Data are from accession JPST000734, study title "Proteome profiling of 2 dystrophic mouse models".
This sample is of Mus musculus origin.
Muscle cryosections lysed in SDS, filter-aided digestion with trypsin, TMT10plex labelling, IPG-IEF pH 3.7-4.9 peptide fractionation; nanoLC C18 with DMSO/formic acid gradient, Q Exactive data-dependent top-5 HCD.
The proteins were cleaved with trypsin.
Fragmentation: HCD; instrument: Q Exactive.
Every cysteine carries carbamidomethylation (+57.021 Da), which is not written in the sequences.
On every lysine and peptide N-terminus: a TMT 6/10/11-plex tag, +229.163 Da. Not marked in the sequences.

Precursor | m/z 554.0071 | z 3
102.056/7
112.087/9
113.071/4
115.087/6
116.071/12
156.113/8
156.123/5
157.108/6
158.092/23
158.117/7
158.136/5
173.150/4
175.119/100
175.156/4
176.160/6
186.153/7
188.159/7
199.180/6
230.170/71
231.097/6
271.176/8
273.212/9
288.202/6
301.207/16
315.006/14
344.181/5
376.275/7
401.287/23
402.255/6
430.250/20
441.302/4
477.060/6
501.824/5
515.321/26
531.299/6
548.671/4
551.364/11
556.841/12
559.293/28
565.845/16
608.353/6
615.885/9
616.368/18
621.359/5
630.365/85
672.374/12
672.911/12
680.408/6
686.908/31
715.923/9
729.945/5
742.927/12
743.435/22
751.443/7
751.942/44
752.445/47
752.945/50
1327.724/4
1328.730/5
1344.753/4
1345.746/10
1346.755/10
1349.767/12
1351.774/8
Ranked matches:
- AEELKTELLR	near certain
Mods: only the fixed ones
Theoretical neutral mass: 1658.9973 Da
Explained intensity: 58%
Backbone bonds with an ion: 9 of 9
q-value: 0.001
Residues the ladder does not order: none
Assigned peaks: 102.056 is E immonium, 112.087 is R-NH3 immonium, 157.108 is y1-H2O+, 158.092 is y1-NH3+, 175.119 is y1+, 230.170 is tag ion, 231.097 is internal TE, 271.176 is y2-NH3+, 273.212 is a1+, 288.202 is y2+, 301.207 is b1+, 344.181 is internal TEL, 401.287 is y3+, 402.255 is a2+, 430.250 is b2+, 515.321 is b5++, 531.299 is a3+, 551.364 is y7++, 556.841 is b6-H2O++, 559.293 is b3+, 565.845 is b6++, 615.885 is y8++, 621.359 is b7-H2O++, 630.365 is b7++, 672.374 is b4+, 680.408 is y9++, 686.908 is b8++